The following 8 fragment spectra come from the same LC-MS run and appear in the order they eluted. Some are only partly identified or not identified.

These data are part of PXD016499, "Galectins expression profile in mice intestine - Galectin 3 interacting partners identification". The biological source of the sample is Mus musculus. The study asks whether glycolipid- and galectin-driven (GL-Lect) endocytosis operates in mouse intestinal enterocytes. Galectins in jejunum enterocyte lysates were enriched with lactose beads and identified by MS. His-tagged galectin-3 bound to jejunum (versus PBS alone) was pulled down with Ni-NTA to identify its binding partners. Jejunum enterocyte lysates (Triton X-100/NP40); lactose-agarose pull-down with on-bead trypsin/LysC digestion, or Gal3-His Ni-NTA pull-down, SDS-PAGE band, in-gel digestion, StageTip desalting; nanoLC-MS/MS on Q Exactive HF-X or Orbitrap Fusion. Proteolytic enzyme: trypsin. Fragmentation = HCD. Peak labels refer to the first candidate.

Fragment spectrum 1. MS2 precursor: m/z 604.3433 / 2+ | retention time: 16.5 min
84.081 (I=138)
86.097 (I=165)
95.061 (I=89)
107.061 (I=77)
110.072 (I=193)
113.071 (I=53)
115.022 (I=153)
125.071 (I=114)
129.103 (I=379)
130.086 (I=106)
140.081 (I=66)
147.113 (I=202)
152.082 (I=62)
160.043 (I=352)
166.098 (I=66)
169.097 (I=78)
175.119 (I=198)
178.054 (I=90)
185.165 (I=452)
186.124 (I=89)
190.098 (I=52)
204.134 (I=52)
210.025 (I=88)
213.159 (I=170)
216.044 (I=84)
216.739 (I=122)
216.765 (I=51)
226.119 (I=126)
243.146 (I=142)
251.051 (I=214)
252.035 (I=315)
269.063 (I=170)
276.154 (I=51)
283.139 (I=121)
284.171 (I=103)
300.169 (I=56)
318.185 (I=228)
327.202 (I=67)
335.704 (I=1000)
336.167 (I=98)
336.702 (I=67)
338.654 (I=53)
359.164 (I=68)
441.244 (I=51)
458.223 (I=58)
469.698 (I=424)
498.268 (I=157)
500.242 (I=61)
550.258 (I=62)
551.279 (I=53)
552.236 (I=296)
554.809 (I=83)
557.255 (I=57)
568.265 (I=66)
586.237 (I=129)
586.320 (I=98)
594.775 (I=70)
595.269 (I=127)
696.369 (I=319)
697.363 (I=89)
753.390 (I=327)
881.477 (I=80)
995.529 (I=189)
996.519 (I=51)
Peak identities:
147.113  y1
284.171  y2
500.242  y4
696.369  y6
881.477  y7
441.244  y7^2
995.529  y8
498.268  y8^2
554.809  y9^2
213.159  b2
327.202  b3
129.103  y1-H2O
130.086  y1-NH3
185.165  a2
550.258  internal-PVSEH
84.081  imm. K-NH3
86.097  imm. L/I
110.072  imm. H
Peptide candidates:
#1 VINK(cam)PVSEHK - tentative, 50%
#2 VINKPVSE(cam)HK - doubtful, 20%

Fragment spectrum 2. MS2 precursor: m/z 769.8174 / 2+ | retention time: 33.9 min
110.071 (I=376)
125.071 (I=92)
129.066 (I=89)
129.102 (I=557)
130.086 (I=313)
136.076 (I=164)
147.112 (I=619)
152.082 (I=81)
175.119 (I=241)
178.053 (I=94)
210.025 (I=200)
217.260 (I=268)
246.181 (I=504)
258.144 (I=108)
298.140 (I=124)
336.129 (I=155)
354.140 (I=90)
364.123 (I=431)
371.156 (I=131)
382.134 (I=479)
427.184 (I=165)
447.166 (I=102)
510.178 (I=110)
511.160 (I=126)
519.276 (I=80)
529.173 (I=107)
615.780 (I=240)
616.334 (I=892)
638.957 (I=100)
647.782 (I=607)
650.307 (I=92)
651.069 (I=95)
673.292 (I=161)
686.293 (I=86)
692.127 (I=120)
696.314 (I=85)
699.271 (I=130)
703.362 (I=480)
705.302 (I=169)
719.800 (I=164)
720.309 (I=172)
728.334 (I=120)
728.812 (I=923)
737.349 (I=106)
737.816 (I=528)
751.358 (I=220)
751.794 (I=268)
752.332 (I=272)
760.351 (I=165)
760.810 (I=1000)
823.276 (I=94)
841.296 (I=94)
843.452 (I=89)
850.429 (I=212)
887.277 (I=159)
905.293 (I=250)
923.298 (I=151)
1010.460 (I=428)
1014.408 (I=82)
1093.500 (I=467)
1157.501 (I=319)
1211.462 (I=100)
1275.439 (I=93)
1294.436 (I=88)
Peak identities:
147.112  y1
246.181  y2
519.276  y5
616.334  y6
703.362  y7
850.429  y8
1010.460  y9
1157.501  y10
647.782  y11^2
705.302  y12^2
382.134  b3
529.173  b4
923.298  b7
129.102  y1-H2O
130.086  y1-NH3
1093.500  y10-CH4SO
615.780  y11-CH4SO^2
673.292  y12-CH4SO^2
364.123  b3-H2O
511.160  b4-H2O
905.293  b7-H2O
1275.439  b11-H2O
354.140  a3
737.816  prec-CH4SO^2
760.810  prec-H2O^2
371.156  internal-PGSE
110.071  imm. H
Peptide candidates:
#1 EN(deam)HM(ox)C(cam)FSPGSEVK - confident, 98%
Modified residues: deamidation on N2, oxidation on M4 and carbamidomethylation on C5 | Calculated mass: 1537.6177 Da | Bonds covered: 10 of 12 | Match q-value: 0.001 | Protein: Galectin-2 (Lgals2, Q9CQW5) | Protein positions: 71-83 | Order not fixed by the main ion series: G9-E11

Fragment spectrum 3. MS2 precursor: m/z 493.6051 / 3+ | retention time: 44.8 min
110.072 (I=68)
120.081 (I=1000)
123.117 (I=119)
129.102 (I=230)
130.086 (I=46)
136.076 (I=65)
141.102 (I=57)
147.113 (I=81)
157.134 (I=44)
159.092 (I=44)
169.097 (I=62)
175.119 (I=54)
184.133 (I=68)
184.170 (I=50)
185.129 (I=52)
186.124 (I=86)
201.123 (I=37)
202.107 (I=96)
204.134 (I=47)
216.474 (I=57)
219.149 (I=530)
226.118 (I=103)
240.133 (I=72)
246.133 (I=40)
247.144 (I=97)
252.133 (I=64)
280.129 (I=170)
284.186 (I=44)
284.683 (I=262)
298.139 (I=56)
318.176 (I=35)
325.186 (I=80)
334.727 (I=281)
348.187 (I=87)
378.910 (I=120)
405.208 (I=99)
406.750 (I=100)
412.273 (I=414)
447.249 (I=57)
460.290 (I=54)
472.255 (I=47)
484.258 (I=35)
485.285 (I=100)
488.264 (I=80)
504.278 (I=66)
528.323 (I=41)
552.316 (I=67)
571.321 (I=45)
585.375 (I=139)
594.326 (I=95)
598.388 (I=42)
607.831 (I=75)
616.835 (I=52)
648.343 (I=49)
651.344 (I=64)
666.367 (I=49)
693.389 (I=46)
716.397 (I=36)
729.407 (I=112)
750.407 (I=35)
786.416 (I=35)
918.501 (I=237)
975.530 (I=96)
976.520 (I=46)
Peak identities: no ion series assigned
Peptide candidates: not identified

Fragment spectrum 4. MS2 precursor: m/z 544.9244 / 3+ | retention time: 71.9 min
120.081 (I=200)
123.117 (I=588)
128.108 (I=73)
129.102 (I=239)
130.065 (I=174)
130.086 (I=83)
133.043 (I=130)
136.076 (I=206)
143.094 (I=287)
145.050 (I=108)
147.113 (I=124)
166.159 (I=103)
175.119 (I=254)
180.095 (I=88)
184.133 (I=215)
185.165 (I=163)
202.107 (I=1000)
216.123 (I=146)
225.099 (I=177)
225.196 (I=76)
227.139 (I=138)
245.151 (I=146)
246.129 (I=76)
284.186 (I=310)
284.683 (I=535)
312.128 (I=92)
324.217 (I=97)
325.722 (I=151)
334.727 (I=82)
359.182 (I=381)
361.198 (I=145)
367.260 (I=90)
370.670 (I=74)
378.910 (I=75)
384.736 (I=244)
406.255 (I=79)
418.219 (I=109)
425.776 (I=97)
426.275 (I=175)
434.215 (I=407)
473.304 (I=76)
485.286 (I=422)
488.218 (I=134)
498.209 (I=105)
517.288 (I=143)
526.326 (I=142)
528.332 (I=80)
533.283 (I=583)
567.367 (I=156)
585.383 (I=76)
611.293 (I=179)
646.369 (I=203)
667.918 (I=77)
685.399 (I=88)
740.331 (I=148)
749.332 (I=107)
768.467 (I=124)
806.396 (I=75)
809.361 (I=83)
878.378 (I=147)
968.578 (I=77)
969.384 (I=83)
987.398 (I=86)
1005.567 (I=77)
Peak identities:
175.119  y1
434.215  y3
533.283  y4
646.369  y5
806.396  y6
225.099  b2
312.128  b3
498.209  b4
611.293  b5
740.331  b6
370.670  b6^2
987.398  b8
359.182  y2-H2O
809.361  b7-H2O
969.384  b8-H2O
133.043  imm. C(cam)
Peptide candidates:
#1 SHSWLESC(cam)IVGW(ox)R - leaning, 65%

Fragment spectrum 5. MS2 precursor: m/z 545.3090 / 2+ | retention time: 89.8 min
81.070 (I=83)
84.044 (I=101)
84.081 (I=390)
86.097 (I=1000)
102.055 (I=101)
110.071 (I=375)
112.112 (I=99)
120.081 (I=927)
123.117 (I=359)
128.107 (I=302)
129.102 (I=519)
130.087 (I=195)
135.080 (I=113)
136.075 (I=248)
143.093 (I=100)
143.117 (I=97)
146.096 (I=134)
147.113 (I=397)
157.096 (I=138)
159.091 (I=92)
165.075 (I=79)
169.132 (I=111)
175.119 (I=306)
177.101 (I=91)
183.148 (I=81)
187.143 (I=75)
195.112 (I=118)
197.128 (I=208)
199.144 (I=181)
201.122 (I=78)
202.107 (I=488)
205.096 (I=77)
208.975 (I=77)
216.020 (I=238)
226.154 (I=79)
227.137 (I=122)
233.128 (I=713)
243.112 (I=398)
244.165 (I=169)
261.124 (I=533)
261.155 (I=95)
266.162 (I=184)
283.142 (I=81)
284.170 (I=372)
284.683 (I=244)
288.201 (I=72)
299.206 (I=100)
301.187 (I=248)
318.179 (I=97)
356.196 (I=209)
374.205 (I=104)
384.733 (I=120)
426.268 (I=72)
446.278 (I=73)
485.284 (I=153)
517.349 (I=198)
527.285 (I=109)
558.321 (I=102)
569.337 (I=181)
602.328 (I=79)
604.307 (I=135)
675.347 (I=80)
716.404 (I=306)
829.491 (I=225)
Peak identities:
147.113  y1
284.170  y2
569.337  y5
716.404  y6
829.491  y7
261.124  b2
374.205  b3
129.102  y1-H2O
130.087  y1-NH3
266.162  y2-H2O
243.112  b2-H2O
356.196  b3-H2O
604.307  b5-H2O
675.347  b6-H2O
146.096  a1
233.128  a2
201.122  internal-SL
84.081  imm. K-NH3
86.097  imm. L/I
110.071  imm. H
120.081  imm. F
Peptide candidates:
#1 (+26)-FSLFTAIHK - leaning, 80%

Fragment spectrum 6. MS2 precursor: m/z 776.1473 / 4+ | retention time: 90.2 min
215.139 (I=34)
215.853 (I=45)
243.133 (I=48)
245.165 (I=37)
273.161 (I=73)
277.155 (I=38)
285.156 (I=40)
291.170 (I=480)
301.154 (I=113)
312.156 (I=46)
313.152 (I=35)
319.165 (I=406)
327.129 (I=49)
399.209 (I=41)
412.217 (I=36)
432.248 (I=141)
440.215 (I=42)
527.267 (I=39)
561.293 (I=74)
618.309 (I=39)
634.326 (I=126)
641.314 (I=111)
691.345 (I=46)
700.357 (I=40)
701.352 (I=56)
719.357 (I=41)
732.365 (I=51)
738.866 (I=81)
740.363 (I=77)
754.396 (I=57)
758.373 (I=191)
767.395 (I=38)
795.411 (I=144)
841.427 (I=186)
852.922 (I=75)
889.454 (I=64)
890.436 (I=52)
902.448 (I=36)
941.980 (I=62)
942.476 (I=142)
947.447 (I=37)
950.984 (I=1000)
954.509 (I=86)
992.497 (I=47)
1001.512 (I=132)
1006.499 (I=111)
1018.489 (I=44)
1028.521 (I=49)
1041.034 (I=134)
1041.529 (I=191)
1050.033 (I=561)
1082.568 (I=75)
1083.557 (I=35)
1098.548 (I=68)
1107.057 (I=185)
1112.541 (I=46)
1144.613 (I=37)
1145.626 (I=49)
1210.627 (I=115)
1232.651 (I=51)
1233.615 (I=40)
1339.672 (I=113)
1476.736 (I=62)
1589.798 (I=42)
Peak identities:
399.209  y3
527.267  y4
641.314  y5
754.396  y6
841.427  y7
954.509  y8
1082.568  y9
1210.627  y10
1339.672  y11
1476.736  y12
738.866  y12^2
1589.798  y13
795.411  y13^2
852.922  y14^2
902.448  y15^2
950.984  y16^2
634.326  y16^3
1001.512  y17^2
1050.033  y18^2
700.357  y18^3
1107.057  y19^2
319.165  b2
432.248  b3
561.293  b4
618.309  b5
719.357  b6
889.454  b8
312.156  y5-H2O^2
412.217  y7-H2O^2
941.980  y16-H2O^2
942.476  y16-NH3^2
992.497  y17-H2O^2
1041.034  y18-H2O^2
1041.529  y18-NH3^2
1098.548  y19-NH3^2
1233.615  y22-H2O^2
301.154  b2-H2O
701.352  b6-H2O
758.373  b7-H2O
291.170  a2
215.139  internal-LE-CO
243.133  internal-LE
277.155  internal-YL
285.156  internal-GIN
313.152  internal-NPT
Peptide candidates:
#1 (ac)-LYLEGTGINPTPVDLHEQQLSLNQHSR - fairly confident, 85%
Modified residues: acetylation on the N-terminus | Calculated mass: 3100.5578 Da | Bonds covered: 22 of 26 | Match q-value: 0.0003 | Protein: NAD kinase 2, mitochondrial (Nadk2, Q8C5H8) | Protein positions: 212-238 | Order not fixed by the main ion series: L1-Y2, G7-I8, H25-R27

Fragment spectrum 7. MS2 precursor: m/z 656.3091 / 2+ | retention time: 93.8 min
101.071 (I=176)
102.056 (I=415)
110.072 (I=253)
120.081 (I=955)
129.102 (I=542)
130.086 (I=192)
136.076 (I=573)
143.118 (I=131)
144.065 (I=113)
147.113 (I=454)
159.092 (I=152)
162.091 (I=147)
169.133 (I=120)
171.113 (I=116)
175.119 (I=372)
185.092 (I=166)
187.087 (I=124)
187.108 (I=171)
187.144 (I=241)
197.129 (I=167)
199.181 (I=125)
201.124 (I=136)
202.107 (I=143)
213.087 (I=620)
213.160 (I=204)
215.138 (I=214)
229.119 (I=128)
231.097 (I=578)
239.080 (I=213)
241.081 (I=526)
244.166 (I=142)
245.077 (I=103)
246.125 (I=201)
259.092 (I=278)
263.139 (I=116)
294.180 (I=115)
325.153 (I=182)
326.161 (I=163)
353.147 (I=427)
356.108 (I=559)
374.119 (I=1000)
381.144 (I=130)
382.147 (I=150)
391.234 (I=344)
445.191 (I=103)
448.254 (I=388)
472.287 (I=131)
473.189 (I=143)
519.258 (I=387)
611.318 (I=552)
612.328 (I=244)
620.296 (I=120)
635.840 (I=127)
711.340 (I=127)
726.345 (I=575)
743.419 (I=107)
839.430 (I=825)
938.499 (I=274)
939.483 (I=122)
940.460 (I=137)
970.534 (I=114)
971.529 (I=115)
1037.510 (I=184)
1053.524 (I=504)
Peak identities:
147.113  y1
294.180  y2
391.234  y3
448.254  y4
611.318  y5
726.345  y6
839.430  y7
938.499  y8
1053.524  y9
259.092  b2
374.119  b3
473.189  b4
129.102  y1-H2O
130.086  y1-NH3
241.081  b2-H2O
356.108  b3-H2O
102.056  a1
231.097  a2
445.191  a4
201.124  internal-LD-CO
213.160  internal-VL
229.119  internal-LD
245.077  internal-ED
120.081  imm. F
136.076  imm. Y
Peptide candidates:
#1 (ac)-SEDVLDYGPFK - leaning, 80%

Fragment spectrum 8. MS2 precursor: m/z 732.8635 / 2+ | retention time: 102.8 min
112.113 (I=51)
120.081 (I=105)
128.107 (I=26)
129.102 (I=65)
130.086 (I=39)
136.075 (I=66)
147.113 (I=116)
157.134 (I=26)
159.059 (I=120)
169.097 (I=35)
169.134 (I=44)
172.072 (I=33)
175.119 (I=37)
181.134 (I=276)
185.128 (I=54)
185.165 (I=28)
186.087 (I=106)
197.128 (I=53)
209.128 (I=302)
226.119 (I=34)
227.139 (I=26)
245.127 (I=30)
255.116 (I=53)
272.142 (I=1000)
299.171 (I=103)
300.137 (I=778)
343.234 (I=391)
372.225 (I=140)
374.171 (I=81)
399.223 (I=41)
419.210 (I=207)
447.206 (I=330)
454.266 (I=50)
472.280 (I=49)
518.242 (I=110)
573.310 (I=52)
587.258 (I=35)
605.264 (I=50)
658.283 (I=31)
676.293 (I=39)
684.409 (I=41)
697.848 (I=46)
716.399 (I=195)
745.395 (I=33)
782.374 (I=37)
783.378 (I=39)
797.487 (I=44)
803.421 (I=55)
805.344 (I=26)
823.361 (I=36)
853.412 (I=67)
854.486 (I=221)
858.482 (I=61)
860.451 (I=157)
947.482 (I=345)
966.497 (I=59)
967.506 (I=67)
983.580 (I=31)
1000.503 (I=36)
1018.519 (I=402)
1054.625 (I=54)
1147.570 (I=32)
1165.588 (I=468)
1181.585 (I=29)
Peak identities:
147.113  y1
343.234  y3
472.280  y4
716.399  y6
803.421  y7
860.451  y8
947.482  y9
1018.519  y10
1165.588  y11
300.137  b2
447.206  b3
518.242  b4
129.102  y1-H2O
130.086  y1-NH3
454.266  y4-H2O
1000.503  y10-H2O
1147.570  y11-H2O
159.059  a1
272.142  a2
419.210  a3
169.134  internal-PV-CO
197.128  internal-PV
245.127  internal-PF
374.171  internal-PFE
120.081  imm. F
Peptide candidates:
#1 (+26)-C(cam)LFASGSPFEPVK - fairly confident, 85%
Modified residues: an acetaldehyde adduct on the N-terminus and carbamidomethylation on C1 | Calculated mass: 1463.7119 Da | Bonds covered: 9 of 12 | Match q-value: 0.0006 | Protein: NAD-dependent malic enzyme, mitochondrial (Me2, Q99KE1) | Protein positions: 441-453 | Order not fixed by the main ion series: C1-L2, P8-F9, P11-V12